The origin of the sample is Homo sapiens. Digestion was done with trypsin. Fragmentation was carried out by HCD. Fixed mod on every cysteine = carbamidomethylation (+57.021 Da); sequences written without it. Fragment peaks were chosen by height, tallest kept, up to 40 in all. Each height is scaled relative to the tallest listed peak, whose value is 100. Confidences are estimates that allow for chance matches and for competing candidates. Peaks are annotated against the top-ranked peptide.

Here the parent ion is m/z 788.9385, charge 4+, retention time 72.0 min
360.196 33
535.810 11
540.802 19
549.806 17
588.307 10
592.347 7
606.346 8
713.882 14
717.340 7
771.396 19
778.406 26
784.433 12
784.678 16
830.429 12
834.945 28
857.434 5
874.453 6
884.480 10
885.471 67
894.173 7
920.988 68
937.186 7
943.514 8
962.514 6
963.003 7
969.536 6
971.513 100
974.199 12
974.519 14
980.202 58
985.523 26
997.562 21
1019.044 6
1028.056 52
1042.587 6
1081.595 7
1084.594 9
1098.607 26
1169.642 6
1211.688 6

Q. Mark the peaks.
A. y3 at 360.196, y5 at 588.307, y6 at 717.340, y7 at 830.429, y8 at 943.514, y9 at 1042.587, y12^2 at 713.882, y13^2 at 778.406, y14^2 at 834.945, y15^2 at 885.471, y17^2 at 971.513, y18^2 at 1028.056, y19^2 at 1084.594, y23^3 at 894.173, y24^3 at 937.186, y25^3 at 980.202, b7 at 857.434, b8 at 985.523, b9 at 1098.607, b9^2 at 549.806, b10 at 1211.688, b10^2 at 606.346, b16^2 at 920.988, y17-H2O^2 at 962.514, y17-NH3^2 at 963.003, y18-H2O^2 at 1019.044, b9-H2O^2 at 540.802, prec-H2O^4 at 784.433, prec-NH3^4 at 784.678

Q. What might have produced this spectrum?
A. TIEELRDKILTATIENNRVILEIDNAR
Certainty: 99%
Not ruled out: none found

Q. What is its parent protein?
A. Keratin, type I cytoskeletal 13 (KRT13, P13646), residues 158 to 184.

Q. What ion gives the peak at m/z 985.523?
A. m/z 985.523, ion b8, the first 8 residues (TIEELRDK), charge 1+.

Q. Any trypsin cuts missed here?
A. Uncut after R6, K8 and R18; total 3.